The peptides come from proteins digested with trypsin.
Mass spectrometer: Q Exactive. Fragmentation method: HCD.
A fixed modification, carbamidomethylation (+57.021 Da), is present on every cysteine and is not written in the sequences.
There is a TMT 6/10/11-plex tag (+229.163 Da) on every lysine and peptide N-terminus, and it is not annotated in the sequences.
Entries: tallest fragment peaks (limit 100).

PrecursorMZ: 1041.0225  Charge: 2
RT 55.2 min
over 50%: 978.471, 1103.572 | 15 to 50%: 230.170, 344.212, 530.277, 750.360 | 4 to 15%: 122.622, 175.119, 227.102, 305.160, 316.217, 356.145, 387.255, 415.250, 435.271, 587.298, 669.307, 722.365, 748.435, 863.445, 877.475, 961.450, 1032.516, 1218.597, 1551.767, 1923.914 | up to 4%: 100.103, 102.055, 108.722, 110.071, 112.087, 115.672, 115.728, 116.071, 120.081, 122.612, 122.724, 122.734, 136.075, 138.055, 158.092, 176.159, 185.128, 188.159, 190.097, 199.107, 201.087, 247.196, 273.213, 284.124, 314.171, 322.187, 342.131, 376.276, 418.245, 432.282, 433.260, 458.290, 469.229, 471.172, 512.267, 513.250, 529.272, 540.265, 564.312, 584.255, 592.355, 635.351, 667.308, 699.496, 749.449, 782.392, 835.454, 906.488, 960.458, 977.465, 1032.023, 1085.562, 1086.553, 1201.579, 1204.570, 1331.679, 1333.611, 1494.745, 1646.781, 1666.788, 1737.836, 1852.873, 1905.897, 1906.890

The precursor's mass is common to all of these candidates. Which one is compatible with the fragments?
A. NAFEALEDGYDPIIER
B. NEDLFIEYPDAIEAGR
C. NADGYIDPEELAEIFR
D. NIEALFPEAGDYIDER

NADGYIDPEELAEIFR, option C.

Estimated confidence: very high
Marked peaks:
102.06 → immonium E
112.09 → immonium R-NH3
120.08 → immonium F
136.08 → immonium Y
158.09 → y1-NH3
175.12 → y1
185.13 → internal LA
199.11 → internal PE-CO
201.09 → internal AE
227.10 → internal PE
230.17 → intact tag
305.16 → y2-NH3
314.17 → internal ELA
316.22 → a1
322.19 → y2
342.13 → internal DPE
344.21 → b1
356.15 → internal PEE
387.26 → a2
415.25 → b2
418.25 → y3-NH3
435.27 → y3
469.23 → internal PEEL
471.17 → internal DPEE
512.27 → b3-H2O
513.25 → b3-NH3
530.28 → b3
540.27 → internal PEELA
564.31 → y4
587.30 → b4
635.35 → y5
669.31 → internal PEELAE
722.37 → a5
748.44 → y6
750.36 → b5
835.45 → a6
863.45 → b6
877.48 → y7
960.46 → b7-H2O
961.45 → b7-NH3
978.47 → b7
1032.02 → precursor-H2O 2+
1032.52 → precursor-NH3 2+
1085.56 → y9-H2O
1086.55 → y9-NH3
1103.57 → y9
1201.58 → y10-NH3
1204.57 → b9
1218.60 → y10
1331.68 → y11
1333.61 → b10
1494.75 → y12
1551.77 → y13
1646.78 → b13
1666.79 → y14
1737.84 → y15